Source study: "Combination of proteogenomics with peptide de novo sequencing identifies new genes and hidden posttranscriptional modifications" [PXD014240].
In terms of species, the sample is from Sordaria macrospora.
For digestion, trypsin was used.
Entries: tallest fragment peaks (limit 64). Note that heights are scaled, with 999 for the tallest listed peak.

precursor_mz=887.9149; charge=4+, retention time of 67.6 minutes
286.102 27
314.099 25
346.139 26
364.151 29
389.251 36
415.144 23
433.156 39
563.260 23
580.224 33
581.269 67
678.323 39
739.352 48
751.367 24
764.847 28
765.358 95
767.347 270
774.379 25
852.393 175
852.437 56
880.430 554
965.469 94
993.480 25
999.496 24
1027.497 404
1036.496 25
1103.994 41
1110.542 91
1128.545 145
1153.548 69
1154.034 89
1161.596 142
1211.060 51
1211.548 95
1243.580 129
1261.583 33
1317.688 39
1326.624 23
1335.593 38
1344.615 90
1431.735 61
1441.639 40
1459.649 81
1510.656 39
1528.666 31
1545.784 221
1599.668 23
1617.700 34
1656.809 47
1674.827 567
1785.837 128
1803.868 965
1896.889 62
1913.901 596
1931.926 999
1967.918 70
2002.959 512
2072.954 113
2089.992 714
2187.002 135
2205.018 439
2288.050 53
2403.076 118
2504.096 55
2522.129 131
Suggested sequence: DGGLTHWIFTDTDSAQEENNRPVLSSC(cam)ETLR
How sure: 99%
Modifications: carbamidomethylation on C27
Formula: C149H230N44O55S
Precursor error: +0.9 ppm
Bond coverage: 21 of 30
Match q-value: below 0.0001
Protein match: LYC1 C-terminal domain-containing protein (SMACR_03064, A0A8S8ZV68)
Residues: 63-93
Taxon: Sordaria macrospora
Neutral mass: 3547.630 Da
Fragment assignments:
mz,ion
346.139,internal FTD-H2O
364.151,internal FTD
389.251,y3
433.156,internal TDTD
563.260,b6-H2O
581.269,b6
678.323,y5
739.352,a7
764.847,b14-H2O++
765.358,y6
767.347,b7
852.393,y7
852.437,a8
880.430,b8
965.469,y8
993.480,y17-NH3++
1027.497,b9
1036.496,y18-H2O++
1110.542,b10-H2O
1128.545,b10
1153.548,y20++
1161.596,y10
1211.060,y21++
1243.580,b11
1261.583,y22++
1317.688,y11
1326.624,b12-H2O
1344.615,b12
1431.735,y12
1441.639,b13-H2O
1459.649,b13
1528.666,b14-H2O
1545.784,y13
1617.700,b15
1656.809,y14-H2O
1674.827,y14
1785.837,y15-H2O
1803.868,y15
1913.901,y16-H2O
1931.926,y16
2002.959,y17
2072.954,y18-NH3
2089.992,y18
2187.002,y19-H2O
2205.018,y19
2288.050,y20-H2O
2403.076,y21-H2O
2504.096,y22-H2O
2522.129,y22